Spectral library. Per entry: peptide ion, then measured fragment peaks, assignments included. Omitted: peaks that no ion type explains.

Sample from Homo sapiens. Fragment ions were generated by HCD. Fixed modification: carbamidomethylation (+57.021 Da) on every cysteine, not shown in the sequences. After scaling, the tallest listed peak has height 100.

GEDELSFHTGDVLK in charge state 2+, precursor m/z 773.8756
110.072 27 imm. H
129.102 36 y1-H2O
130.087 33 y1-NH3
147.113 55 y1
159.077 21 a2
187.072 44 b2
227.066 18 int. ED-H2O
245.077 88 int. ED
260.197 43 y2
274.102 9 a3
302.099 56 b3
358.161 21 int. DEL
359.264 48 y3
411.162 19 int. HTGD
413.132 15 b4-H2O
431.141 32 b4
531.316 33 y5
632.364 66 y6
769.422 60 y7
916.498 44 y8
985.513 9 y9-H2O
1003.521 100 y9
1116.596 27 y10
1188.480 22 b11
1189.480 25 b11 isotope
1287.562 25 b12
1400.635 16 b13
Chance of being right: 0.99